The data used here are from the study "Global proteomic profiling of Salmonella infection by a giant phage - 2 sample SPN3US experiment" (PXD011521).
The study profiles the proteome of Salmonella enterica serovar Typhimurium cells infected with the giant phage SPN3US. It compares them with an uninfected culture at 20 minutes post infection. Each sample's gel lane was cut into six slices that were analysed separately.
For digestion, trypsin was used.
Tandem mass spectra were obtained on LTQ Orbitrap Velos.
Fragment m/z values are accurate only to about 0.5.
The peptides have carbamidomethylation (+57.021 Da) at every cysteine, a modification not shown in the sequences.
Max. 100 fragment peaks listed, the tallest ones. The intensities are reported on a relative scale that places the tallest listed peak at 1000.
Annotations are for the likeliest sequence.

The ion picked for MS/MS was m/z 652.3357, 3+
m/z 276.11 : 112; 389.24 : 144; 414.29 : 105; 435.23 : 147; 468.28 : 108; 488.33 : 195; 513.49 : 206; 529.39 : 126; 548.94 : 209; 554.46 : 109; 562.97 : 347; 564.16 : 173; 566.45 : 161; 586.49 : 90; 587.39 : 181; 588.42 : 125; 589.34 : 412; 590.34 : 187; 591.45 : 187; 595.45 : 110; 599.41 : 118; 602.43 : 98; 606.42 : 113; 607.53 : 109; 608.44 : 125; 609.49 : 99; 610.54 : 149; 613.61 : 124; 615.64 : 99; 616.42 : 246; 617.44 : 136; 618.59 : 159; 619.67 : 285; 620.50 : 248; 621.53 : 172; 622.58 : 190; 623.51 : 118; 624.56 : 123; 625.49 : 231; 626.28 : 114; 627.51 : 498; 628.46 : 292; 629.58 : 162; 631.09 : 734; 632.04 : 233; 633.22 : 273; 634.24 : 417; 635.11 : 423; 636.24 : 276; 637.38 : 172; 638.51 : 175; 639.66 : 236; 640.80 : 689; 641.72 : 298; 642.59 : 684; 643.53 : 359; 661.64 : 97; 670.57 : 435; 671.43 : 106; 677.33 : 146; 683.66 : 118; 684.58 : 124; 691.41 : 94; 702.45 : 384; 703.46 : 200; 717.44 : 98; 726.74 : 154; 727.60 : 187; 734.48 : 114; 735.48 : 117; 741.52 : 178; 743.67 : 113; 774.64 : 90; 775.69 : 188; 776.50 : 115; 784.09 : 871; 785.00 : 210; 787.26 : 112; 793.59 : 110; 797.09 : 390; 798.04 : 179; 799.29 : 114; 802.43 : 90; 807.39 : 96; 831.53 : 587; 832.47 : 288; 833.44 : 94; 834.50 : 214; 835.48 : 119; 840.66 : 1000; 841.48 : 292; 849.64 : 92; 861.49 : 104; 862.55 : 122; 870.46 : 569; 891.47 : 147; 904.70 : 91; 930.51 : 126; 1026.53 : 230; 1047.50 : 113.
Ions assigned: y4 (488.33), y5 (589.34), y6 (702.45), y7 (831.53), y8 (930.51), y10^2 (591.45), y12^2 (670.57), y14^2 (784.09), y15^2 (840.66), y16^2 (904.70), b2 (276.11), b3 (389.24), b5 (616.42), b6 (717.44), b9^2 (513.49), b10^2 (562.97), b11^2 (627.51), b13^2 (734.48), b15^2 (834.50), y5 M+1 (590.34), y6 M+1 (703.46), y7 M+1 (832.47)
Candidate: M[+15.9949]QLNITGHNVEITEALR
Estimated probability: 0.99
Mods: oxidation on M1
Precursor error: -4.6 ppm
Neutral mass: 1953.985 Da